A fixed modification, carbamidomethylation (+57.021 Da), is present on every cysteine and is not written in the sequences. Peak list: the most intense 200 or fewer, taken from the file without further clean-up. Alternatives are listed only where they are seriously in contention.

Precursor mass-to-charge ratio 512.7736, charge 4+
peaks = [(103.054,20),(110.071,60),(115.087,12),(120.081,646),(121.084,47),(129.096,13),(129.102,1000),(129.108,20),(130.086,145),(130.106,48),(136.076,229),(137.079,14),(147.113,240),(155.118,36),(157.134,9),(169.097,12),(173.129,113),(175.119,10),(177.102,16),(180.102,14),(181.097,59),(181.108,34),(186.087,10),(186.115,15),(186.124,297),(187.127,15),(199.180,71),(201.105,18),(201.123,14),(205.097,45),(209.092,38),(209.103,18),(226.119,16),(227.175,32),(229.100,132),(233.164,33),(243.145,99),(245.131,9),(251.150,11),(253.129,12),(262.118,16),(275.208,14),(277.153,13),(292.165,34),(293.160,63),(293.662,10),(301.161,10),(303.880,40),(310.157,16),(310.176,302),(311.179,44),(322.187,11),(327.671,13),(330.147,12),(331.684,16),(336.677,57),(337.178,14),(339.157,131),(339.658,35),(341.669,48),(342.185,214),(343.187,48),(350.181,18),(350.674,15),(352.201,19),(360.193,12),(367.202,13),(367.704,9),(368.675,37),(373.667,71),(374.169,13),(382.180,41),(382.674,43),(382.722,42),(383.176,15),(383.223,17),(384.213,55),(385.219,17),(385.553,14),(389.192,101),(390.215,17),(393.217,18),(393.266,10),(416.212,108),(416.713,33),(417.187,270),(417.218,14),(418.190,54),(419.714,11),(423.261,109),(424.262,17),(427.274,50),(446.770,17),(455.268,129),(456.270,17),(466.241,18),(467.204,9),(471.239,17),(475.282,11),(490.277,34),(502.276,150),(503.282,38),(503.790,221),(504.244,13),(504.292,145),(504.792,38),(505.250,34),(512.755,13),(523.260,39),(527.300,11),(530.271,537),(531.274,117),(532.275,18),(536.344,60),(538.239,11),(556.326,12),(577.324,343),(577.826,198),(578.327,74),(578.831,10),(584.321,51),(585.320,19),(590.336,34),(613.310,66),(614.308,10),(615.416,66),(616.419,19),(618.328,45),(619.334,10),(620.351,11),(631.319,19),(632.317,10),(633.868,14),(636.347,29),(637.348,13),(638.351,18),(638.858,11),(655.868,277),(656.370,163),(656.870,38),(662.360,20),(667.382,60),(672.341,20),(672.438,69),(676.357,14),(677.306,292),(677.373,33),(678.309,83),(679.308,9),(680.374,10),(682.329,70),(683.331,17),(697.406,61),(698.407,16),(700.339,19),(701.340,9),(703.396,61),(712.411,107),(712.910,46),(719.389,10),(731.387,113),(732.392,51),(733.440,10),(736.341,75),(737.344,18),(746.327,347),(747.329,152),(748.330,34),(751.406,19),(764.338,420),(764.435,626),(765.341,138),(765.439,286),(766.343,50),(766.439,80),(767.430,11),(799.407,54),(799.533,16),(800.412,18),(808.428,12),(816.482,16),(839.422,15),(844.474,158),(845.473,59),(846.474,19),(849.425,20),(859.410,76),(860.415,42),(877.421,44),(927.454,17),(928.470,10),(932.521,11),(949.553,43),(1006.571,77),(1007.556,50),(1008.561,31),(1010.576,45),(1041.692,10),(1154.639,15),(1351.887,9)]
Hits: {"EPAHLM[Oxidation]SLFGGKPMIIYK": "99%"}
PTMs: oxidation on M6 | Formula: C95H150N22O24S2 | Error: +0.9 ppm | Matched intensity: 67% | Backbone bonds with an ion: 12 of 17 | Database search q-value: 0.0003 | From protein: Gelsolin (GSN, P06396) | Protein positions: 531-548 | Taxon: Homo sapiens | Observed mass: 2047.065 Da | Order not shown by the fragments: E1-A3, H4-S7
Fragment assignments: imm. H = 110.071, imm. F = 120.081, imm. F isotope = 121.084, y1-H2O = 129.102, y1-NH3 = 130.086, y1-H2O isotope = 130.106, imm. Y = 136.076, imm. Y isotope = 137.079, y1 = 147.113, PA internal = 169.097, SL-CO internal = 173.129, FG-CO internal = 177.102, AH-CO internal = 181.108, GK internal = 186.124, GK internal isotope = 187.127, II-CO internal = 199.180, PM-CO internal = 201.105, SL internal = 201.123, FG internal = 205.097, b2-H2O = 209.092, AH internal = 209.103, II internal = 227.175, PM internal = 229.100, GGK internal = 243.145, MI internal = 245.131, HL internal = 251.150, FGG internal = 262.118, IY internal = 277.153, y2-H2O = 292.165, y2 = 310.176, y2 isotope = 311.179, AHL internal = 322.187, b6-H2O 2+ = 339.157, b6-H2O 2+ isotope = 339.658, PMI internal = 342.185, PMI internal isotope = 343.187, b7-H2O 2+ = 382.674, y6 2+ = 382.722, b7-H2O 2+ isotope = 383.176, y6 2+ isotope = 383.223, FGGK internal = 390.215, b4-H2O = 417.187, b4-H2O isotope = 418.190, y3 = 423.261, y3 isotope = 424.262, y7 2+ = 446.770, PMII internal = 455.268, PMII internal isotope = 456.270, y8 2+ = 475.282, y9 2+ = 503.790, y9 2+ isotope = 504.292, y9 2+ 2nd isotope = 504.792, b5-H2O = 530.271, b5-H2O isotope = 531.274, b5-H2O 2nd isotope = 532.275, y4 = 536.344, y10 2+ = 577.324, y10 2+ isotope = 577.826, y10 2+ 2nd isotope = 578.327, y10 2+ 3rd isotope = 578.831, y15 3+ = 584.321, PMIIY internal = 618.328, PMIIY internal isotope = 619.334, b6-CH4SO = 631.319, b6-CH4SO isotope = 632.317, y11 2+ = 633.868, y5 = 667.382, b6-H2O = 677.306, b6-H2O isotope = 678.309, b6-H2O 2nd isotope = 679.308, b7-H2O = 764.338, y6 = 764.435, b7-H2O isotope = 765.341, y6 isotope = 765.439, b7-H2O 2nd isotope = 766.343, y6 2nd isotope = 766.439, b8-H2O = 877.421, y8-NH3 = 932.521, y8 = 949.553, y9 = 1006.571

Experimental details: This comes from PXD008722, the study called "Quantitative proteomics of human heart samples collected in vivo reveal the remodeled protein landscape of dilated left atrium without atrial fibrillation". This one is from Homo sapiens. The sample: material: right atrium biopsy; clinical group: mitral valve regurgitation; fraction: 6. The digest was prepared with trypsin. Peptides were fragmented with HCD and the spectra were recorded on Q Exactive.